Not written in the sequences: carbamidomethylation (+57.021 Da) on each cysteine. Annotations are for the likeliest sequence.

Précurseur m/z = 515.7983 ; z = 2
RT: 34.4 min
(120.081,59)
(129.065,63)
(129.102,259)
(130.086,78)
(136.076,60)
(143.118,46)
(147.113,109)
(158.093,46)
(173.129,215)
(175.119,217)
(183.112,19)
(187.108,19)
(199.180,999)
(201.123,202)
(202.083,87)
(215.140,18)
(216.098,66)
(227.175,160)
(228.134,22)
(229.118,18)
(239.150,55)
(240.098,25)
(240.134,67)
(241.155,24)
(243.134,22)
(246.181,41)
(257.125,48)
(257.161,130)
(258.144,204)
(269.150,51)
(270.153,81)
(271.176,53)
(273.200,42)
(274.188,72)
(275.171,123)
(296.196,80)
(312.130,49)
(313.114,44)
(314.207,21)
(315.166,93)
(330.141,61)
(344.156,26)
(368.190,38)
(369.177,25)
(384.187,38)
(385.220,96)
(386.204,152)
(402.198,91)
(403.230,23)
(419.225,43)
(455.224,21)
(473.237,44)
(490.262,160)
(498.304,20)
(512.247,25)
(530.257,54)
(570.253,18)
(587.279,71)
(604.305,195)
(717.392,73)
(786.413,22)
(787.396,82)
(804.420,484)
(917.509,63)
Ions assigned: y1-H2O (129.102), y1-NH3 (130.086), y1 (147.113), internal IS-CO (173.129), internal IS-H2O (183.112), a2 (199.180), internal IS (201.123), internal NS (202.083), internal SQ (216.098), b2 (227.175), internal LN (228.134), internal QQ (257.125), y2-H2O (257.161), y2-NH3 (258.144), y2 (275.171), b3-H2O (296.196), internal NSQ-H2O (312.130), b3 (314.207), internal SLN (315.166), internal NSQ (330.141), internal SQQ (344.156), y3-H2O (385.220), y3-NH3 (386.204), internal SLNS (402.198), y3 (403.230), y4-NH3 (473.237), y4 (490.262), y5-NH3 (587.279), y5 (604.305), y6 (717.392), y7-H2O (786.413), y7-NH3 (787.396), y7 (804.420), y8 (917.509)
Call: IISLNSQQK
Conf.: 99%
PTMs: none
Theoretical neutral mass: 1029.5819 Da
Precursor mass error: +0.2 ppm
Share of listed intensity explained: 77%
Bond coverage: 8 of 8
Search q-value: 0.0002
Protein: Dicarboxylate transporter, periplasmic dicarboxylate-binding protein, putative (TDE_1020, Q73NY1)
Residues: 295-303
Protein's organism: Treponema denticola
Stretches of unproven order: none

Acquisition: Species of origin: Treponema denticola ATCC 35405. Conditions of this sample: strain: ATCC 35405. Digest: trypsin. Tandem mass spectra were obtained on Q Exactive.